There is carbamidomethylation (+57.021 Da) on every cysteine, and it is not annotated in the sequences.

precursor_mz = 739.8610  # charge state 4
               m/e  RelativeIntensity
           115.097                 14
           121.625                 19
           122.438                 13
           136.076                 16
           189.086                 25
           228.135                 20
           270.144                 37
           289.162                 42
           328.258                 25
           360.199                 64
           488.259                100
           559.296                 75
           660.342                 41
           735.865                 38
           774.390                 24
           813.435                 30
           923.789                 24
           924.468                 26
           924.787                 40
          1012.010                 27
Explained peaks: 289.162: y3 +GGR | 360.199: y4 +A | 488.259: y5 +Q | 559.296: y6 +A | 660.342: y7 +T | 774.390: y8 +N | 189.086: b2 +ST | 813.435: b7 | 270.144: b3-H2O | 228.135: int(VQ) | 136.076: imm. Y
Leading candidate: STVQFHILGMKCKICESYNTAQAGGR [good, 90%]
Precursor error: -0.2 ppm
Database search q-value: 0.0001
Protein match: RING finger and CHY zinc finger domain-containing protein 1 (RCHY1, Q96PM5)
Protein's organism: Homo sapiens
Observed mass: 2955.415 Da
Order taken from the database: S1-T2, V3-I7, L8-Y18, G24-R26

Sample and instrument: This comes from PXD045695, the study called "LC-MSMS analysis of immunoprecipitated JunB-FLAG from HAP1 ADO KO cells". The sample was sourced from Homo sapiens. The study asks whether N-terminal cysteine proteins are acetylated by NatA or oxidised by the oxygen-sensing enzyme ADO. Here, FLAG-tagged JunB was immunoprecipitated from ADO knockout HAP1 cells treated with control siRNA or siRNA against NAA10 or NAA20, with two biological replicates each. The JunB N-terminal acetylation status was then determined by LC-MS/MS. Sample conditions: strain: HAP1; material: cells; genotype: ADO knockout, transfected with JUNB-FLAG plasmid; health: chronic myelogenous leukemia derived cell line; treatment: non-targeting control siRNA; dose: 25 nM siRNA; medium: IMDM; extract: JUNB-FLAG immunoprecipitation (Flag-Trap), Arg-C digest. Mass spectrometer Orbitrap Eclipse, fragmentation HCD.